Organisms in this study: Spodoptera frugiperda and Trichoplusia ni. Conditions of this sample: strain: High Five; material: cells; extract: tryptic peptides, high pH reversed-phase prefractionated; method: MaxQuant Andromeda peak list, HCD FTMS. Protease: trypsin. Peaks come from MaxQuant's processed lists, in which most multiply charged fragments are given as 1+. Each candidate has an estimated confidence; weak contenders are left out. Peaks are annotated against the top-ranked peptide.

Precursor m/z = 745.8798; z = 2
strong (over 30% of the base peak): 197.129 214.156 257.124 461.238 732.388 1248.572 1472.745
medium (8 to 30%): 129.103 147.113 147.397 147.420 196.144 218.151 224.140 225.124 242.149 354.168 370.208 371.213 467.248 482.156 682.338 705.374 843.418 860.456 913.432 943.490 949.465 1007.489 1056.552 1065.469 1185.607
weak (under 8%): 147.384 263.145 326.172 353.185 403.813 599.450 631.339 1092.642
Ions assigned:
m/z 147.113: y(1) +K
m/z 218.151: y(2) +A
m/z 461.238: y(4) +NE
m/z 631.339: y(6) +AV
m/z 732.388: y(7) +T
m/z 860.456: y(8) +Q
m/z 1007.489: y(9) +M(+15.99)
m/z 242.149: b(2) +QL
m/z 129.103: y(1)-H2O
m/z 843.418: y(8)-NH3
m/z 943.490: y(9)-CH4SO
m/z 1185.607: y(11)-CH4SO
m/z 224.140: b(2)-H2O
m/z 225.124: b(2)-NH3
m/z 353.185: b(3)-H2O
m/z 354.168: b(3)-NH3
m/z 467.248: b(4)-NH3
m/z 913.432: b(8)-H2O
m/z 214.156: a(2)
Peptide call: QLELM(+15.99)QTAVNEAK (confidence 99%)
PTMs: oxidation on M5
Chemical formula: C62H107N17O23S
Monoisotopic mass: 1489.7446 Da
Precursor error: +0.3 ppm
Observed mass: 1489.745 Da
Order taken from the database: Q1-L2, E3-L4, A8-V9, N10-E11